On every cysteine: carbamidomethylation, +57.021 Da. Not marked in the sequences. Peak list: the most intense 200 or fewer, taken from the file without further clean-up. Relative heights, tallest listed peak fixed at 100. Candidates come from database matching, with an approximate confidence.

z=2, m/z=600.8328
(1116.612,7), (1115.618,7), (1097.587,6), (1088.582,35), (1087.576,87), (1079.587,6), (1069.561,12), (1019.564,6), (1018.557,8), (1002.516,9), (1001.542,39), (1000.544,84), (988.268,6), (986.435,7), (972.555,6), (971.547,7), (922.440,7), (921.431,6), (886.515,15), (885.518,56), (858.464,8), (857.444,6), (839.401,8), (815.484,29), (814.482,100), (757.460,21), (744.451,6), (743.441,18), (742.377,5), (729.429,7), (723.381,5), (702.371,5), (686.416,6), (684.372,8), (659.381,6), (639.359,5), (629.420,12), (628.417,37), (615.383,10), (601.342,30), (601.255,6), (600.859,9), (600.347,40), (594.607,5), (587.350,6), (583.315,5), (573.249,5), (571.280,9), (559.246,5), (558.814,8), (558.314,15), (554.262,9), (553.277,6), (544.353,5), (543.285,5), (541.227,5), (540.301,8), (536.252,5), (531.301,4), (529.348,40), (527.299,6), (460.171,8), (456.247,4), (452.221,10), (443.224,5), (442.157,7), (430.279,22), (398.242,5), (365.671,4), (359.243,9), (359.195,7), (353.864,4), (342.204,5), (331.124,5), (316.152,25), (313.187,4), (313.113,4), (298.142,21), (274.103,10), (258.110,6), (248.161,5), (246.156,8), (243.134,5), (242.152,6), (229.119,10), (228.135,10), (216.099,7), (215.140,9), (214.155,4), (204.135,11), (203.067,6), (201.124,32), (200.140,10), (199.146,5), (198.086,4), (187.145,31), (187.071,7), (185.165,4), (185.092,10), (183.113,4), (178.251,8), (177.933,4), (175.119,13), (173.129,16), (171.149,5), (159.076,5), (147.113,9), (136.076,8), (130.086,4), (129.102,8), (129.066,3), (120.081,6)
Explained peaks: 175.119 y1 +R, 246.156 y2 +A, 359.243 y3 +I, 430.279 y4 +A, 529.348 y5 +V, 628.417 y6 +V, 757.460 y7 +E, 814.482 y8 +G, 885.518 y9 +A, 1000.544 y10 +D, 1087.576 y11 +S, 201.124 b2 +IS, 316.152 b3 +D, 573.249 b6 +AGE, 1069.561 y11-H2O, 183.113 b2-H2O, 298.142 b3-H2O, 173.129 a2, 129.066 int AG, 159.076 int DA-CO, 171.149 int VV-CO, 187.071 int DA, 199.146 int VV, 203.067 int SD, 229.119 int EV, 258.110 int AGE, 274.103 int SDA, 331.124 int SDAG, 629.420 y6 isotope, 815.484 y8 isotope, 886.515 y9 isotope, 1001.542 y10 isotope, 1088.582 y11 isotope
Best candidate: ISDAGEVVAIAR - near certain
Modified residues: none | Chemical formula: C51H89N15O18 | Error: +0.0 ppm | Matched intensity: 56% | Cleavages seen: 11 of 11 | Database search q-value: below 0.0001 | Source protein: Kettin homolog (ketn-1, V6CLP5) | Residues: 4161-4172

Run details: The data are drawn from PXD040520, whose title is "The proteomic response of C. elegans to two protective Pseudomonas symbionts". The sample was prepared from Caenorhabditis elegans. The study asks how two protective Pseudomonas isolates from the natural C. elegans microbiota change the host proteome. Wild-type worms were raised on peptone-free medium plates with lawns of P. lurida MYb11, P. fluorescens MYb115 or the control E. coli OP50, and were harvested as young adults, with four biological replicates per diet. Digestion of the proteins employed trypsin. Which instrument and fragmentation? Orbitrap Fusion Lumos and HCD.